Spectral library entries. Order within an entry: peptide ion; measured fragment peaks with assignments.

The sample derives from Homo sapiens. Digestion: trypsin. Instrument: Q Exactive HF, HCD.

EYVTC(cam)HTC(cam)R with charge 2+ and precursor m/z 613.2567
86.097; 31% | 90.982; 21% | 110.071; 78% [immonium H] | 112.215; 24%
129.102; 35% | 131.197; 24% | 136.075; 26% [immonium Y] | 147.112; 34%
175.118; 56% [y1] | 195.687; 21% | 215.653; 43% | 215.677; 35%
238.713; 22% | 240.097; 23% | 247.108; 41% | 265.119; 100% [a2]
293.113; 55% [b2] | 436.196; 30% [y3] | 441.082; 24% | 524.208; 25%
573.258; 39% [y4] | 615.318; 83% | 702.357; 40% | 733.289; 52% [y5]
834.337; 78% [y6] | 839.406; 23% | 933.397; 41% [y7]
Confidence in the match: firm, 99%

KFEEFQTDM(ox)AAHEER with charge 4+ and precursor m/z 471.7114
130.086; 23% | 136.076; 50% | 143.117; 21% | 159.092; 19%
171.113; 53% | 175.119; 82% [y1] | 197.130; 19% | 199.071; 20%
208.193; 74% | 215.139; 28% | 216.098; 48% | 226.082; 23%
244.093; 50% | 244.166; 63% | 276.170; 18% [b2] | 277.120; 24% [y4-NH3^2]
304.162; 63% [y2] | 304.677; 26% | 357.171; 18% | 405.215; 22% [b3]
433.203; 24% [y3] | 487.706; 31% [y8^2] | 488.282; 23% | 516.249; 30% [b4-H2O]
517.226; 19% [b4-NH3] | 534.254; 81% [b4] | 538.230; 24% [y9^2] | 545.304; 28%
558.337; 22% | 570.260; 100% [y4] | 587.354; 95% | 591.310; 21%
641.301; 70% [y5] | 673.369; 30% | 681.325; 27% [b5] | 698.351; 20%
700.425; 56% | 712.340; 76% [y6] | 772.433; 19% | 795.372; 18% [y7-CH4SO]
Confidence in the match: firm, 99%